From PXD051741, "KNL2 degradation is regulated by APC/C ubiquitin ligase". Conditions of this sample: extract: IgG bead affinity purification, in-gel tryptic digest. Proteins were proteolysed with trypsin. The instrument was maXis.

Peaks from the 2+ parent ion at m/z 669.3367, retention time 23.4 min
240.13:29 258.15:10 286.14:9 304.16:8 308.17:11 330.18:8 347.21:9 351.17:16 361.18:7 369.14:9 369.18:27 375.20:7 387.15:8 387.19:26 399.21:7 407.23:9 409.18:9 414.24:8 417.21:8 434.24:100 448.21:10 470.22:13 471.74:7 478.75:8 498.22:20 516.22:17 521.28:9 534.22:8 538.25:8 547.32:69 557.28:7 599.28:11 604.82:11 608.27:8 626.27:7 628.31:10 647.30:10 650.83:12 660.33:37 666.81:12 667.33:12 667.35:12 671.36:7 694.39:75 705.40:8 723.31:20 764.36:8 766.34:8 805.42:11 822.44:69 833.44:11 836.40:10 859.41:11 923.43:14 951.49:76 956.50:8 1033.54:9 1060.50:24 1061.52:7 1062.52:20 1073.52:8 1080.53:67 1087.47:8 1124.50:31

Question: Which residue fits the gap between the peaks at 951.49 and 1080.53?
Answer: The gap amounts to 129.04; the matching residue is glutamate (E) at residue mass 129.04.

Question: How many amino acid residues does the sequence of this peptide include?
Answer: It has 11 residues.

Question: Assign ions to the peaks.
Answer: 434.24 -> y4; 951.49 -> y8; 694.39 -> y6; 822.44 -> y7; 547.32 -> y5; 1080.53 -> y9; 660.33 -> p-H2O^2+; 240.13 -> b2-H2O; 369.18 -> b3-H2O; 387.19 -> b3; 498.22 -> b4-H2O; 1062.52 -> b9; 604.82 -> y10^2+; 805.42 -> y7-NH3; 258.15 -> b2; 347.21 -> y3; 369.14 -> internal-EEQ-H2O; 330.18 -> y3-NH3; 387.15 -> internal-EEQ; 417.21 -> y4-NH3; 534.22 -> internal-EEQF; 626.27 -> b5-H2O

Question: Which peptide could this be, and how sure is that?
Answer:
* EKEEQFISATR - 0.99

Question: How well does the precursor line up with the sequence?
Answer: Error in ppm: -2.6 (calculated m/z 669.3384).

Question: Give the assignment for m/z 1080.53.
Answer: m/z 1080.53 is y9: the last 9 residues (EEQFISATR), charge 1+.

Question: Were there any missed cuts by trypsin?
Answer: Yes, 1: after K2.

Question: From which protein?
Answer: Protein CTR9 homolog (VIP6, B5X0I6), residues 105 to 115 (shared; other genes: 3).